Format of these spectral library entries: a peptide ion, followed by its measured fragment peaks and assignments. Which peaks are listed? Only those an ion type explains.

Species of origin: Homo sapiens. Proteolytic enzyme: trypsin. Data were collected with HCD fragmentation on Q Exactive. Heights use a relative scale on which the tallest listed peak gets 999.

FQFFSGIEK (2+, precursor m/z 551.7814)
- [120.081:999] = immonium F
- [827.426:342] = y7+
- [129.102:291] = y1-H2O+
- [276.131:188] = b2+
- [102.055:184] = immonium E
- [147.112:149] = y1+
- [680.359:109] = y6+
- [259.107:106] = b2-NH3+
- [533.292:91] = y5+
- [130.086:84] = y1-NH3+
- [258.144:81] = y2-H2O+
- [469.239:77] = y8-H2O++
- [101.071:56] = immonium Q
- [276.156:51] = y2+
- [446.259:48] = y4+
Estimated confidence: high